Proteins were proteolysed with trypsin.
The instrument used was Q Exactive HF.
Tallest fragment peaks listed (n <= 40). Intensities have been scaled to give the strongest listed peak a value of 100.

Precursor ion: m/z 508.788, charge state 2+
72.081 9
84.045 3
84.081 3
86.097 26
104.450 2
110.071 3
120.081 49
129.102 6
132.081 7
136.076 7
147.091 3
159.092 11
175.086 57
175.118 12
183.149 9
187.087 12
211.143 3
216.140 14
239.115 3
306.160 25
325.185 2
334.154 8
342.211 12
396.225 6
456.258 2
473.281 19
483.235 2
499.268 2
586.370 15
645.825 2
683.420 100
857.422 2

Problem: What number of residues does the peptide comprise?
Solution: The peptide is 8 residues long.

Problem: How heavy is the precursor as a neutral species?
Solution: It comes to 1015.561 Da, via (m/z − 1.00728) × 2.

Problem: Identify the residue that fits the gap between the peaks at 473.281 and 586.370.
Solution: The peaks are 113.089 apart, matching leucine or isoleucine (L/I) with residue mass 113.084.

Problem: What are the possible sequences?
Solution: FWPLNAIR
Assignment confidence: secure

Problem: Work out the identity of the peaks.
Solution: 86.097: immonium L/I | 120.081: immonium F | 159.092: immonium W | 175.118: y1 | 183.149: int. PL-CO | 211.143: int. PL | 306.160: a2 | 325.185: int. PLN | 334.154: b2 | 342.211: y6++ | 396.225: int. PLNA | 456.258: y4-NH3 | 473.281: y4 | 586.370: y5 | 683.420: y6

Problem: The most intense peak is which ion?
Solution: m/z 683.420: y6, the last 6 residues (PLNAIR), charge 1+.

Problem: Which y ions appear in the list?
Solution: y1, y4, y5 and y6.

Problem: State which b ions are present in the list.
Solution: b2.

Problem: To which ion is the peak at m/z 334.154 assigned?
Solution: That peak, m/z 334.154, is b2: the first 2 residues (FW), charge 1+.